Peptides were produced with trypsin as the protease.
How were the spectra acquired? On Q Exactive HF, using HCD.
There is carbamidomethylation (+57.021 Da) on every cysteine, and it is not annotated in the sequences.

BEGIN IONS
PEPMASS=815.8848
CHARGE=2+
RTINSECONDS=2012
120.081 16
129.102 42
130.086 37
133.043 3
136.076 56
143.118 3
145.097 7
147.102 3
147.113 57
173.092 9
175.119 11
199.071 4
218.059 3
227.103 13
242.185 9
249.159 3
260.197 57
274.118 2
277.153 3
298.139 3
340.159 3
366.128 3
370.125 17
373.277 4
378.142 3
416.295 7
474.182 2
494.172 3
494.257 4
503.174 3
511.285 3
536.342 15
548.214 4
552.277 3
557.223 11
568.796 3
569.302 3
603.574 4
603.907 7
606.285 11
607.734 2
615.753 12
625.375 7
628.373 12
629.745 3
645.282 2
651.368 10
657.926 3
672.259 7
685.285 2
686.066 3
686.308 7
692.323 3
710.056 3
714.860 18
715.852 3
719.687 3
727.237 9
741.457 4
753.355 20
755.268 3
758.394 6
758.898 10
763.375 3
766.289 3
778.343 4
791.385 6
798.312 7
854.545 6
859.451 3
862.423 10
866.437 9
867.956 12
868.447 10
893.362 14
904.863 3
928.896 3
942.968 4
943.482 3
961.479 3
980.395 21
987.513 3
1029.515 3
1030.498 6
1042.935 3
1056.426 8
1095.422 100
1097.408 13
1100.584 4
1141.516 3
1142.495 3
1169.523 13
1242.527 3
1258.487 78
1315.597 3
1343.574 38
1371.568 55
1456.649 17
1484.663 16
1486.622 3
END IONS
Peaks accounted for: 147.113: y_1, 260.197: y_2, 373.277: y_3, 536.342: y_4, 651.368: y_5, 511.285: y_8^2+, 568.796: y_9^2+, 714.860: y_11^2+, 366.128: b_3, 766.289: b_6, 980.395: b_8, 1095.422: b_9, 548.214: b_9^2+, 1258.487: b_10, 629.745: b_10^2+, 1371.568: b_11, 1484.663: b_12, 129.102: y_1-H2O, 130.086: y_1-NH3, 242.185: y_2-H2O, 1343.574: a_11, 1456.649: a_12, 249.159: YI-CO internal, 277.153: YI internal, 136.076: Y immonium, 569.302: y_9^2+ isotope
Interpretation: SDYEDRVDDYIIK
P(correct): 99%
PTMs: none
Error: +1.7 ppm
Explained intensity: 60%
Bonds covered: 10 of 12
Observed mass: 1629.755 Da